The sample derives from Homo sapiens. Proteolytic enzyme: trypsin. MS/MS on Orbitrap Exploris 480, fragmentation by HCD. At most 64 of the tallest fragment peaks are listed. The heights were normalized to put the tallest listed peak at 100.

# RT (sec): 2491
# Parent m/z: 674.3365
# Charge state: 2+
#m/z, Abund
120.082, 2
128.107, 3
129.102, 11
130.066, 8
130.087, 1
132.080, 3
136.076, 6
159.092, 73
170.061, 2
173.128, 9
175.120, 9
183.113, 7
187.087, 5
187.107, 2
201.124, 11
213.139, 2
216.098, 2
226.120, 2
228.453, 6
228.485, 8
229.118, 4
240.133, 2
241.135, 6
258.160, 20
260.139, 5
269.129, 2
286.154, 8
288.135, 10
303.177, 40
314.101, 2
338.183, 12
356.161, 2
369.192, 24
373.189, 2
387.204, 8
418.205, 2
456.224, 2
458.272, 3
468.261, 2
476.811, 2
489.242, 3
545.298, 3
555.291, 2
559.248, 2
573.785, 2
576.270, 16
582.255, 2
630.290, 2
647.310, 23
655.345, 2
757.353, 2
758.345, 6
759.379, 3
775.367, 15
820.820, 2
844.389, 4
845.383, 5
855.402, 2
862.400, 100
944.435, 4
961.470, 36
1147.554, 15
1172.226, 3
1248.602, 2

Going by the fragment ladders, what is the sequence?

The neutral mass of the precursor (m/z 674.3365, 2+) is 1346.658 Da.

Start at 19.018 (water plus a proton) and follow the y series from the C-terminus:
y1 175.120: +156.102 = R
y2 303.177: +128.057 = Q
y3 418.205: +115.028 = D
y4 489.242: +71.037 = A
y5 576.270: +87.028 = S
y6 647.310: +71.040 = A
y7 775.367: +128.057 = Q
y8 862.400: +87.033 = S
y9 961.470: +99.070 = V
y10 1147.554: +186.084 = W
y11 1248.602: +101.048 = T
The gap from the last y ion to the whole peptide (MH+) is 99.06, which corresponds to V

b ions in order from the N-terminus, measured from a proton (1.007):
b2 201.124: +200.117 = possibly L/I + S, or T + V
b3 387.204: +186.080 = W

This spectrum was matched to VTWVSQASADQR, which has a computed mass of 1346.658 Da.

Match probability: 0.99
Fragment matches:
  862.40 y8
  159.09 Imm-W
  303.18 y2
  961.47 y9
  369.19 b3-H2O
  647.31 y6
  576.27 y5
  1147.55 y10
  775.37 y7
  201.12 b2
  288.14 TW internal
  175.12 y1
  173.13 a2
  286.15 y2-NH3
  387.20 b3
  183.11 b2-H2O
  758.35 y7-NH3
  260.14 TW-CO internal
  845.38 y8-NH3
  944.44 y9-NH3
  844.39 y8-H2O
  489.24 y4
  757.35 y7-H2O
  1248.60 y11
  630.29 y6-NH3
  468.26 b4-H2O
  216.10 SQ internal
  418.21 y3
  559.25 y5-NH3
  555.29 b5-H2O
  373.19 WVS internal
  187.11 VS internal